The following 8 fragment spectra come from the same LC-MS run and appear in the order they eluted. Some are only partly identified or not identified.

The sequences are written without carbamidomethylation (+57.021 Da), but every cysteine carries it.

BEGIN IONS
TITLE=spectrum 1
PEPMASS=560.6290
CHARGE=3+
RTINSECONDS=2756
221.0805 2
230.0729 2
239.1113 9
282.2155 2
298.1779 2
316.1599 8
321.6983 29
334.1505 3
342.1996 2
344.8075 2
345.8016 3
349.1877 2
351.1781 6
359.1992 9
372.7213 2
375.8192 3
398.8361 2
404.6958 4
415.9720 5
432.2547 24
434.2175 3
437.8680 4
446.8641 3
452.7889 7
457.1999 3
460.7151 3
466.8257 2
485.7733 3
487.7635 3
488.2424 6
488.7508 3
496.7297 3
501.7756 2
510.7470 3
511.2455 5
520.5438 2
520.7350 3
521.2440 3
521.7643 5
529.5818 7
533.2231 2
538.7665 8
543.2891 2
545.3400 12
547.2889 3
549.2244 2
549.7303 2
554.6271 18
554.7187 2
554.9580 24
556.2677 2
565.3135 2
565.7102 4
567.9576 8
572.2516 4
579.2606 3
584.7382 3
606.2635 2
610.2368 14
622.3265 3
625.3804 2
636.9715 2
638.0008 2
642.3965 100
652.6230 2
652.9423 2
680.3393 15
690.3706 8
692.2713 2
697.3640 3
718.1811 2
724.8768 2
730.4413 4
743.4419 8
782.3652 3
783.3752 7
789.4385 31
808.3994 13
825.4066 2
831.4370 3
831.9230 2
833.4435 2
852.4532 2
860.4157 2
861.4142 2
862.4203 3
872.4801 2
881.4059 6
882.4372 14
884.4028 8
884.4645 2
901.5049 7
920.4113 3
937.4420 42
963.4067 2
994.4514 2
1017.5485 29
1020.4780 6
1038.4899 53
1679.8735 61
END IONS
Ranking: {"NVHTIDQETPISVAR": "almost certain"}
Source protein: Inosine-5'-monophosphate dehydrogenase (guaB, A0A1N5TDJ3)
Neutral mass: 1678.865 Da
Peak identities: {"298.18": "internal-PIS", "321.70": "y6++", "334.15": "b3-NH3", "351.18": "b3", "404.70": "b7++", "432.25": "y4", "434.22": "b4-H2O", "460.72": "b8-NH3++", "510.75": "b9-H2O++", "545.34": "y5", "547.29": "b5-H2O", "554.63": "parent-H2O+++", "554.96": "parent-NH3+++", "565.31": "b5", "642.40": "y6", "680.34": "b6", "724.88": "y13-H2O++", "743.44": "y7", "808.40": "b7", "872.48": "y8", "920.41": "b8-NH3", "937.44": "b8", "1020.48": "b9-H2O", "1038.49": "b9", "1679.87": "parent"}

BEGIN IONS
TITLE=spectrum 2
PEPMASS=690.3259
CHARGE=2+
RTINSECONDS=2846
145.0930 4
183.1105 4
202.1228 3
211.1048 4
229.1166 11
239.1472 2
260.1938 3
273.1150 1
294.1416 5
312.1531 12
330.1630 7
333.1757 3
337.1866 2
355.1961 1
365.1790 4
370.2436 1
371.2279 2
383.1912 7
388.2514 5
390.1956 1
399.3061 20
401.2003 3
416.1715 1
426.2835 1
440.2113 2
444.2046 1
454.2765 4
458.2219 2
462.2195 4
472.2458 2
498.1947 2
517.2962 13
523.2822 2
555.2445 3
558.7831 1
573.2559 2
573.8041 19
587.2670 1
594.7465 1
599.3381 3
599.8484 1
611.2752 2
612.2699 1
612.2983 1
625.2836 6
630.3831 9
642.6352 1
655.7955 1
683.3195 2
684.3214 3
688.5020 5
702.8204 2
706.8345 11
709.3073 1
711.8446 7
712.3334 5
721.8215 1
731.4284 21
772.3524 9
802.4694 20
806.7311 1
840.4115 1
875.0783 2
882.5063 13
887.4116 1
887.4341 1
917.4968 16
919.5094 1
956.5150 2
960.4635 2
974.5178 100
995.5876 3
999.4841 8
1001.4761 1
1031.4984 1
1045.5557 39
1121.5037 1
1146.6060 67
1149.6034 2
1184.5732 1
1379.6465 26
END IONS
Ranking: {"QGYADAGDVLGEGK": "highly likely"}
Source protein: Riboflavin synthase (CSP5_1078, A0A1N5URX8)
Neutral mass: 1378.637 Da
Peak identities: {"333.18": "y3", "390.20": "y4", "960.46": "y10", "1031.50": "y11", "1379.65": "parent"}

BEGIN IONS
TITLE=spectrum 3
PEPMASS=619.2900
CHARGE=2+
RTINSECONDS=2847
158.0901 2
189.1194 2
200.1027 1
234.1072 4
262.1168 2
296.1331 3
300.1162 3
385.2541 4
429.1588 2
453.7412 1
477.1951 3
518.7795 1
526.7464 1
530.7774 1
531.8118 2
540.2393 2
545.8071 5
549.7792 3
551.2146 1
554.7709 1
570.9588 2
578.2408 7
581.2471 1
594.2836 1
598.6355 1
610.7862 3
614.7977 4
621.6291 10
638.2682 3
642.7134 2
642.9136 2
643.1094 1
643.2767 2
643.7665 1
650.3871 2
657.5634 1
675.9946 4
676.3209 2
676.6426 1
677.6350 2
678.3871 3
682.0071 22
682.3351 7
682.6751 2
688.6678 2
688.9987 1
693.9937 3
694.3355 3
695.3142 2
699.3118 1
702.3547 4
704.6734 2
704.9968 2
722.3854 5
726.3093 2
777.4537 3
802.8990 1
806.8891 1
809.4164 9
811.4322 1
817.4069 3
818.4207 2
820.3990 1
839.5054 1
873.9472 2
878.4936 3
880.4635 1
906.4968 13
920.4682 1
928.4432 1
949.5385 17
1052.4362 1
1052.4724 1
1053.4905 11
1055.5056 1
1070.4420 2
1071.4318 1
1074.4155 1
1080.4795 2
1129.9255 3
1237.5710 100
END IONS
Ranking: {"SPDESFELTGR": "highly likely"}
Source protein: Malate dehydrogenase (Oxaloacetate-decarboxylating) (CPM_0835, A0A1N5U7K4)
Neutral mass: 1236.565 Da
Peak identities: {"158.09": "y1-NH3", "300.12": "b3", "429.16": "b4", "610.79": "parent-NH3++", "722.39": "y6", "809.42": "y7", "1053.49": "y9", "1237.57": "parent"}

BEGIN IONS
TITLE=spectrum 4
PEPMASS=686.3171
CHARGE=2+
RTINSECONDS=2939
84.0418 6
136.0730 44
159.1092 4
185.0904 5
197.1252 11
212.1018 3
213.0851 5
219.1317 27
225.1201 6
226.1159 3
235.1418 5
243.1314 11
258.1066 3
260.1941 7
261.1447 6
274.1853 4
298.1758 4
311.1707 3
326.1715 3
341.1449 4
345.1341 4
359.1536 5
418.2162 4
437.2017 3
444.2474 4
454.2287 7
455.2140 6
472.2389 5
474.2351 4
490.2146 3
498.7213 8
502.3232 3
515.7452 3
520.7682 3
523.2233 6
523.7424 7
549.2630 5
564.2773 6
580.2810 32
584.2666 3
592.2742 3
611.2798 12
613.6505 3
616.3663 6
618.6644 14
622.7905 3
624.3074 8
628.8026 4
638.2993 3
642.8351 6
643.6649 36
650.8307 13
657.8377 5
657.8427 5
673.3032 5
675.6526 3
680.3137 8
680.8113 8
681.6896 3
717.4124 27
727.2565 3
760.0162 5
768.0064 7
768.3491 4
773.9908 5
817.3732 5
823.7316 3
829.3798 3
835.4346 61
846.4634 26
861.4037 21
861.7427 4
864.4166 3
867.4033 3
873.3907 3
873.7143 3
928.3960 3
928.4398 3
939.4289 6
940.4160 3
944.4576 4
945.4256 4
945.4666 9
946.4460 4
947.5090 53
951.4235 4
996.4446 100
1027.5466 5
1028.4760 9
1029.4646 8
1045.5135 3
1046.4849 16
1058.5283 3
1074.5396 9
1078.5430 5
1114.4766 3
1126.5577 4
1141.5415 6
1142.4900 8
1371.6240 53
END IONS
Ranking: {"DPNTGDSFIYSR": "highly likely"}
Neutral mass: 1370.620 Da
Peak identities: {"136.07": "immonium Y", "185.09": "a2", "213.09": "b2", "580.28": "y10++", "628.80": "y11++", "944.46": "y8", "1028.48": "y9-NH3", "1045.51": "y9", "1141.54": "y10-H2O", "1142.49": "y10-NH3", "1371.62": "parent"}

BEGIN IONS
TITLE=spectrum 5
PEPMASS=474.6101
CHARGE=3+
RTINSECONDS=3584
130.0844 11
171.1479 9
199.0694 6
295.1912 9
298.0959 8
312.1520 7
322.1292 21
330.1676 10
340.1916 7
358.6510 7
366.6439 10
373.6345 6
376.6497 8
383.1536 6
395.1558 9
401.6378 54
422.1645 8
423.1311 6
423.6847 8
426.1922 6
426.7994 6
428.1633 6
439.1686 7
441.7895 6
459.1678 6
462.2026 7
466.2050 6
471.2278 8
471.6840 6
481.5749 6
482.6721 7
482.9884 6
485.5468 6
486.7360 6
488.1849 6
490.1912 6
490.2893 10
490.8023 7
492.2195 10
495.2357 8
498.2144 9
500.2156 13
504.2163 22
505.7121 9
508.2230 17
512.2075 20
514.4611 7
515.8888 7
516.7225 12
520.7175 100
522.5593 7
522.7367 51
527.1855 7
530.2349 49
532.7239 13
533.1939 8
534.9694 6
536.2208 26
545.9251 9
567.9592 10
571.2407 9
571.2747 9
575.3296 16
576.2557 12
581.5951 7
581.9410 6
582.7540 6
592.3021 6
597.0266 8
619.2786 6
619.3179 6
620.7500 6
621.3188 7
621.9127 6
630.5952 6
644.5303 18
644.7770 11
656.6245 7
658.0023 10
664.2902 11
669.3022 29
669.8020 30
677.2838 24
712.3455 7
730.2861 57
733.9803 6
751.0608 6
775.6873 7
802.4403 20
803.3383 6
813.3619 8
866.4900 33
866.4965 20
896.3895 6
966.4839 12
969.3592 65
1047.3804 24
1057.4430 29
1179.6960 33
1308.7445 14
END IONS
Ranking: {"LESLLPCHLIVK": "highly likely"}
Source protein: DUF302 domain-containing protein (CSP5_1827, A0A1N5WJ66)
Neutral mass: 1420.808 Da
Peak identities: {"130.08": "y1-NH3", "312.15": "b3-H2O", "330.17": "b3", "490.29": "y8++", "866.49": "y7", "1179.70": "y10", "1308.74": "y11"}

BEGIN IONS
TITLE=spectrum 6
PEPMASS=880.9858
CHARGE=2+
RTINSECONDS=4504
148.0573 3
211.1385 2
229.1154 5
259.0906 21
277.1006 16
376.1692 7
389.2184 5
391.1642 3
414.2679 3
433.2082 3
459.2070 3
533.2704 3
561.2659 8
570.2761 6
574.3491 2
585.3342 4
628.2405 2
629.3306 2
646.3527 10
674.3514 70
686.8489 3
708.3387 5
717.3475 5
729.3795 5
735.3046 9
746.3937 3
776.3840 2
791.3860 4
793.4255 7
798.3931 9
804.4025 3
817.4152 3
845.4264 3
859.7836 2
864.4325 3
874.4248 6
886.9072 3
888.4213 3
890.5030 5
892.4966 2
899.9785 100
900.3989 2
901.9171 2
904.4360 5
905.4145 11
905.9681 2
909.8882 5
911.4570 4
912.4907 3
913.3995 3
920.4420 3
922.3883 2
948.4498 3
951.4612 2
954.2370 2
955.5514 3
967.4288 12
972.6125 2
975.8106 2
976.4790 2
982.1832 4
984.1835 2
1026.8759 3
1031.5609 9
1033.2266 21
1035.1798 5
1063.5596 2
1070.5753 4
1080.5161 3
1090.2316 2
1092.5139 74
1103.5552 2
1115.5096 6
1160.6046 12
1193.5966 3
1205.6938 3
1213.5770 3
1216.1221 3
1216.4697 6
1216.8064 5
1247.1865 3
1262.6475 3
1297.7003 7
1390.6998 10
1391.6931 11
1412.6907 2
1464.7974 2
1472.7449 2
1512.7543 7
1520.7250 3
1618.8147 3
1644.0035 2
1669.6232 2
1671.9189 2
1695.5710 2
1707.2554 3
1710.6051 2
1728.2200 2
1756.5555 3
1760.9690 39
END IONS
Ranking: {"EVVDIYSSLEVLPGLK": "about even"}
Neutral mass: 1759.957 Da
Peak identities: {"229.12": "b2", "414.27": "y4", "1205.69": "y11", "1760.97": "parent"}

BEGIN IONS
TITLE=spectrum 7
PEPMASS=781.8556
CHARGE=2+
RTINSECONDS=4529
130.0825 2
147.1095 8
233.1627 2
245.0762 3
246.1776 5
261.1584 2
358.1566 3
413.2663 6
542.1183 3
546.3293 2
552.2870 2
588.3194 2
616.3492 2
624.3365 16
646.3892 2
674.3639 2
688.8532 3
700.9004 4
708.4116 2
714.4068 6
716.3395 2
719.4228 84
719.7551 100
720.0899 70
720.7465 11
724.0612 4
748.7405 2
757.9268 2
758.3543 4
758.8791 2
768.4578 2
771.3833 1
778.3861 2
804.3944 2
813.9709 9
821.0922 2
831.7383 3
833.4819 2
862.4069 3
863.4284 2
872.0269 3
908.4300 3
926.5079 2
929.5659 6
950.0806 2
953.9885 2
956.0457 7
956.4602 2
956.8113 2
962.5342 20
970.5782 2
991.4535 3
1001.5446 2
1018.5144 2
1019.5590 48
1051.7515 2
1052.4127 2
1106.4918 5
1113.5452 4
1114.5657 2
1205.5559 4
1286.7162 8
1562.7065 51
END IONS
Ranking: {"EDIVDEFYTEFR": "highly likely"}
Source protein: 3,4-dihydroxy-2-butanone 4-phosphate synthase (CPM_1084, A0A1N5UQQ8)
Neutral mass: 1561.697 Da
Peak identities: {"245.08": "b2", "358.16": "b3", "552.29": "y4", "862.41": "y6", "991.45": "y7", "1106.49": "y8", "1205.56": "y9", "1562.71": "parent"}

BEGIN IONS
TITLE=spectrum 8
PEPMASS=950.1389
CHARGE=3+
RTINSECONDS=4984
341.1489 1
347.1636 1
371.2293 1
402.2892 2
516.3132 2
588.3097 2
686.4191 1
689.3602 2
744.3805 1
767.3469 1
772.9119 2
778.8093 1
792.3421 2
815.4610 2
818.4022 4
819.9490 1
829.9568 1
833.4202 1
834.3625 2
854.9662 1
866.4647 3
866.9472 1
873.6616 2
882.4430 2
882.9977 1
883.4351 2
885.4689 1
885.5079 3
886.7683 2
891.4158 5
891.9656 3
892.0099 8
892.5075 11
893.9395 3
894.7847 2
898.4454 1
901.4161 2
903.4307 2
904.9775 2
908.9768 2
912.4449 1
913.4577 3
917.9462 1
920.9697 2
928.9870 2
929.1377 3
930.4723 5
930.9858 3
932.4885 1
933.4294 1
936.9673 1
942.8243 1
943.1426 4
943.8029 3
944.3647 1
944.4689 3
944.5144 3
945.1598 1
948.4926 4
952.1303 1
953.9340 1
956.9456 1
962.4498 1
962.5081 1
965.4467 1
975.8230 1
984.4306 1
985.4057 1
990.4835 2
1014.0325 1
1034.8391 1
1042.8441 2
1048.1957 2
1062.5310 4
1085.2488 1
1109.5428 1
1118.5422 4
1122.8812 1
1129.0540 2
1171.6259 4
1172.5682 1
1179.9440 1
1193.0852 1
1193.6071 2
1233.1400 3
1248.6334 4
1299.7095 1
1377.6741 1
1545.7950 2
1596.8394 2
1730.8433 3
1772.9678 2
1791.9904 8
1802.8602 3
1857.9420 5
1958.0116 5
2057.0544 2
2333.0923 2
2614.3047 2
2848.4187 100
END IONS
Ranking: {"LEDAEYAVVQWGSTQGAVEEAVDILR": "highly likely"}
Neutral mass: 2847.395 Da
Peak identities: {"516.31": "y4", "686.42": "y6", "744.38": "y14++", "772.91": "y15++", "792.34": "b7", "815.46": "y7", "891.42": "b8", "912.44": "y25+++", "920.97": "y17-H2O++", "944.47": "parent-NH3+++", "944.51": "y8", "990.48": "b9", "1118.54": "b10", "1171.63": "y11", "1299.71": "y12", "1730.84": "y16", "1958.01": "y18", "2057.05": "y19", "2333.09": "b22", "2848.42": "parent"}
Further peaks fit a co-eluting peptide: KEIPTVENIQDTVESVLMETQIDGR, 3+, precursor 948.81. Ions: b3 371.23, y5 588.31, y6 689.36, y7 818.40, y9 1062.53, y11 1248.63, y12 1377.67

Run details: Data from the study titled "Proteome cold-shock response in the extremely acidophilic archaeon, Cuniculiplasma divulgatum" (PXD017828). The biological material was derived from Cuniculiplasma divulgatum. Cells bead-beaten in ammonium bicarbonate with protease inhibitors; RapiGest denaturation, DTT/iodoacetamide, overnight trypsin digestion; glycophosphorylase B standard spiked; nanoACQUITY UPLC with SYNAPT G2-Si label-free quantification. Sample details: strain: S5 (JCM 30642T); material: cells; medium: modified DSMZ medium 88. The digesting enzyme was trypsin.